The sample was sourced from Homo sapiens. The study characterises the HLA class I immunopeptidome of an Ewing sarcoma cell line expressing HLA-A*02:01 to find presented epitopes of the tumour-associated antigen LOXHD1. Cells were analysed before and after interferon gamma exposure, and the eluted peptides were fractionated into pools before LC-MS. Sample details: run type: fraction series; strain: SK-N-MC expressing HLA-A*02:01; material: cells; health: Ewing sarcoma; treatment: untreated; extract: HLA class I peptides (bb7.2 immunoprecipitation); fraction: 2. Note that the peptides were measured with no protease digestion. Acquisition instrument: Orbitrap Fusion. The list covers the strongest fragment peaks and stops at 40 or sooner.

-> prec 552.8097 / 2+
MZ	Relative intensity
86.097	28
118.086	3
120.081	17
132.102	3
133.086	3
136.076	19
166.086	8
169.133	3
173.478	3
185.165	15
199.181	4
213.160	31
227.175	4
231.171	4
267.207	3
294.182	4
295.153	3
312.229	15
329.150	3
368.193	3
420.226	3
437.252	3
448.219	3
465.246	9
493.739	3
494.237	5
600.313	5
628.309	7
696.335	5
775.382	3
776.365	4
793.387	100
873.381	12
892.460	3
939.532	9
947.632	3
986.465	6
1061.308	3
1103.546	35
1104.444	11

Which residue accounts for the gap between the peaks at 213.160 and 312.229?
With a residue mass of 99.068, valine (V) matches the gap of 99.069.

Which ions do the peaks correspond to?
166.086 [y1+ +F]; 329.150 [y2+ +Y]; 696.335 [y6+]; 793.387 [y7+ +P]; 892.460 [y8+ +V]; 213.160 [b2+ +VL]; 312.229 [b3+ +V]; 939.532 [b9+]; 776.365 [y7-NH3+]; 185.165 [a2+]; 294.182 [int. VPP]; 368.193 [int. PVGN]; 465.246 [int. PPVGN]; 628.309 [int. PPVGNY]; 86.097 [imm(L/I)]; 120.081 [imm(F)]; 136.076 [imm(Y)]

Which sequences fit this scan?
  VLVPPVGNYF (99%)

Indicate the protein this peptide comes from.
Probable E3 ubiquitin-protein ligase HECTD4 (HECTD4, Q9Y4D8), residues 855 to 864.

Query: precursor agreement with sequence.
Using the theoretical m/z of 552.8080, one obtains an error of +3.0 ppm.

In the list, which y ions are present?
y1, y2, y6, y7 and y8.

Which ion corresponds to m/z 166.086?
The peak at m/z 166.086 is y1+: the last residue (F), charge 1+.